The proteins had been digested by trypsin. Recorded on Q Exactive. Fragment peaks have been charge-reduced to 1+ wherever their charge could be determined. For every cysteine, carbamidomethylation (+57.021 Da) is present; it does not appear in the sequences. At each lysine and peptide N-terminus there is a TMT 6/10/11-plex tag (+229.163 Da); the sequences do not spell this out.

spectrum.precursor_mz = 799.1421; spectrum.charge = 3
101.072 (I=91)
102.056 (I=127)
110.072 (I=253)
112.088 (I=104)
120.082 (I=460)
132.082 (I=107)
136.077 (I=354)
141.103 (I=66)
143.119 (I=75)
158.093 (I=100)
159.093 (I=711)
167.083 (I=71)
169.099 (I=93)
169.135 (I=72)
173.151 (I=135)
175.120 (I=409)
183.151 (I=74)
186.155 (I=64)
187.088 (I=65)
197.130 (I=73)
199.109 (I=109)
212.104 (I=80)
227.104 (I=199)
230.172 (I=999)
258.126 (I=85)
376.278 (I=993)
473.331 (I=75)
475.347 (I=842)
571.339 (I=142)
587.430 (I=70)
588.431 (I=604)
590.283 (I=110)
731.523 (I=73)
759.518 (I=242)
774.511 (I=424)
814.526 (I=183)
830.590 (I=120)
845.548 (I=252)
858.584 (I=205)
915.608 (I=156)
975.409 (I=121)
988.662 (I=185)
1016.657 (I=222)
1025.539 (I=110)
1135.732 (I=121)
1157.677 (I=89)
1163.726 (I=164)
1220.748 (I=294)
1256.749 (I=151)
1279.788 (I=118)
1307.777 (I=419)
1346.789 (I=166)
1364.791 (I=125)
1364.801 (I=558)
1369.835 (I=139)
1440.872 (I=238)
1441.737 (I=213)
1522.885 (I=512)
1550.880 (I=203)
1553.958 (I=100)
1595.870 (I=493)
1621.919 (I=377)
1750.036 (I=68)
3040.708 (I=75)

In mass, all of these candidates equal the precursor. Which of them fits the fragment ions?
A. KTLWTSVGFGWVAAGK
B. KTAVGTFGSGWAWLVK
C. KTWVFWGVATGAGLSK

B, that is, KTAVGTFGSGWAWLVK.

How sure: very strong, 99%
What each peak is: 120.08 F immonium, 159.09 W immonium, 230.17 intact tag, 258.13 internal-WA, 376.28 y(1), 475.35 y(2), 587.43 b(1), 588.43 y(3), 731.52 a(3), 759.52 b(3), 774.51 y(4), 830.59 a(4), 845.55 y(5), 858.58 b(4), 915.61 b(5), 988.66 a(6), 1016.66 b(6), 1135.73 a(7), 1157.68 y(8)-H2O, 1163.73 b(7), 1220.75 b(8), 1279.79 a(9), 1307.78 b(9), 1346.79 b(10)-H2O, 1364.79 b(10), 1522.89 a(11), 1550.88 b(11), 1621.92 b(12)